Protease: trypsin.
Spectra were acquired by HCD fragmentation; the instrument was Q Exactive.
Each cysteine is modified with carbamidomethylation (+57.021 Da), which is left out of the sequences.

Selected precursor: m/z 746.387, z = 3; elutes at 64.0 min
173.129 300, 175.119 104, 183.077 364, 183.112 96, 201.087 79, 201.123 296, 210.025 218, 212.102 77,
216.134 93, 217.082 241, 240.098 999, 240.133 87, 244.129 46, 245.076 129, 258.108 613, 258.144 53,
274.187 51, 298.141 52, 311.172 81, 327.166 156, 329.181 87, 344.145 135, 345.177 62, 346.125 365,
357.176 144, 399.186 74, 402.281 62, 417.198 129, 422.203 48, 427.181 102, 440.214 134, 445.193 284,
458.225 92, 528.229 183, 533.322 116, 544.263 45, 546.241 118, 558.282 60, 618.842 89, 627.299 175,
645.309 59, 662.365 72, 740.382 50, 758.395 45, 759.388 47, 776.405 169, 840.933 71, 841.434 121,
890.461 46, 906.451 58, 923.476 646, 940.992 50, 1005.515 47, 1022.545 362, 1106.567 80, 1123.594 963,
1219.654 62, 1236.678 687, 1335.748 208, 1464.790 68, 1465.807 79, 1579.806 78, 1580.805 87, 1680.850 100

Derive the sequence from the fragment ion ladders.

Precursor (3+) at m/z 746.387: neutral mass 2236.139 Da.

From the C-terminus, the y series, with water plus one proton (19.018) as its origin:
y1 175.119: +156.101 = R
y2 274.187: +99.068 = V
y3 402.281: +128.094 = K
y4 533.322: +131.041 = M
y5 662.365: +129.043 = E
y6 776.405: +114.040 = N
y7 923.476: +147.071 = F
y8 1022.545: +99.069 = V
y9 1123.594: +101.049 = T
y10 1236.678: +113.084 = L/I
y11 1335.748: +99.070 = V
y12 1464.790: +129.042 = E
y13 1579.806: +115.016 = D
y14 1680.850: +101.044 = T
The whole peptide (MH+) lies 556.30 above the last y ion, matching an open gap

Here is the b series, read from the N-terminus and starting from a proton (1.007):
b2 201.087: +200.080 = possibly A + E
b3 258.108: +57.021 = G
b4 357.176: +99.068 = V
b5 458.225: +101.049 = T

Joining the ladders at b 458.225 and y 1680.850: 99.08 = V

Result: [200.080 Da]GVTVTDEVLTVFNEMKVR, incomplete where a mass is shown. Any L could be I.

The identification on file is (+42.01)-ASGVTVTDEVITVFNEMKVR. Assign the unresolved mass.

(+42.01)-AS accounts for the 200.080 gap (calc. 200.080).
Whole peptide: calculated 2236.141 Da, measured 2236.139.

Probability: 0.99
Labelled peaks:
- 175.12: y1 +R
- 274.19: y2 +V
- 402.28: y3 +K
- 533.32: y4 +M
- 662.37: y5 +E
- 776.41: y6 +N
- 923.48: y7 +F
- 1022.55: y8 +V
- 1123.59: y9 +T
- 1236.68: y10 +I
- 618.84: y10^2+
- 1335.75: y11 +V
- 1464.79: y12 +E
- 1579.81: y13 +D
- 1680.85: y14 +T
- 840.93: y14^2+
- 890.46: y15^2+ +V
- 940.99: y16^2+ +T
- 201.09: b2 +(+42.01)-AS
- 258.11: b3 +G
- 357.18: b4 +V
- 458.23: b5 +T
- 758.40: y6-H2O
- 759.39: y6-NH3
- 906.45: y7-NH3
- 1005.52: y8-NH3
- 1106.57: y9-NH3
- 1219.65: y10-NH3
- 183.08: b2-H2O
- 240.10: b3-H2O
- 440.21: b5-H2O
- 329.18: a4
- 740.38: parent-H2O^3+
- 173.13: internal-VT-CO
- 183.11: internal-VT-H2O
- 201.12: internal-VT
- 217.08: internal-TD
- 240.13: internal-GVT-H2O
- 244.13: internal-SGV
- 245.08: internal-DE
- 258.14: internal-GVT
- 344.15: internal-DEV
- 345.18: internal-SGVT
- 346.13: internal-TDE
- 417.20: internal-TVTD
- 445.19: internal-VTDE
- 841.43: y14^2+ isotope
- 1580.81: y13 isotope